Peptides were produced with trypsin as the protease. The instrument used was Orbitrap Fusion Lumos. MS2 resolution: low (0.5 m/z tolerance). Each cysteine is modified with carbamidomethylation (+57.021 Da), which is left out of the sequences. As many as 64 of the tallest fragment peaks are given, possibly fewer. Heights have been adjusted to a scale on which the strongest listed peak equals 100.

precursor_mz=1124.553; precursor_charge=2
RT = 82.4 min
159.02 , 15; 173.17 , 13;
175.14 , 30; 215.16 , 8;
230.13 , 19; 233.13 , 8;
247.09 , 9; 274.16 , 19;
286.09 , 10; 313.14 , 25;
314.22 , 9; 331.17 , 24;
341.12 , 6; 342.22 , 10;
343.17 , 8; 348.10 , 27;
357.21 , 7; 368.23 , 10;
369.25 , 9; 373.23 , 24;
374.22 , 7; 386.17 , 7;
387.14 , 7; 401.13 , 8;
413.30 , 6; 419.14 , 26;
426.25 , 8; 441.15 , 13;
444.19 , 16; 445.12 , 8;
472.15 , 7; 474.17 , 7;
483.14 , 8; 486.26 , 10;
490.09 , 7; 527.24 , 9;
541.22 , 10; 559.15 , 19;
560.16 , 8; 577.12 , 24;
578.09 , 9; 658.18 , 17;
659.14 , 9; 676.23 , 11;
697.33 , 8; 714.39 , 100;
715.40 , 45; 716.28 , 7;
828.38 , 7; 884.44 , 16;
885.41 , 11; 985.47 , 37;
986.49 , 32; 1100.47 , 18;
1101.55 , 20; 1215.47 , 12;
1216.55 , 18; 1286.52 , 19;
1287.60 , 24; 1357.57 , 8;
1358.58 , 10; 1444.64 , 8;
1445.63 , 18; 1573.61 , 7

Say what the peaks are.
y6+ 714.39
y6+ isotope 715.40
y9+ 985.47
y1+ 175.14
b4-H2O+ 313.14
b6+ 577.12
b4+ 331.17
y3+ 373.23
b3+ 230.13
y12+ 1286.52
b6-H2O+ 559.15
y2+ 274.16
y10+ 1100.47
b7-H2O+ 658.18
b5-H2O+ 444.19
y8+ 884.44
b2+ 159.02
y11+ 1215.47
y8+ isotope 885.41
b7+ 676.23
y4+ 486.26
b6+ isotope 578.09
b7-H2O+ isotope 659.14
y13+ 1357.57
y6-NH3+ 697.33
y14+ 1444.64
b6-H2O+ isotope 560.16
y3+ isotope 374.22

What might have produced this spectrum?
* SAATMDVQSAADDTGLPMLVVR - confident

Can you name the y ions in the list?
y1, y2, y3, y4, y6, y8, y9, y10, y11, y12, y13 and y14.

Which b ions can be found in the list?
b2, b3, b4, b6 and b7.

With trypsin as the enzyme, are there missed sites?
Missed sites: 0.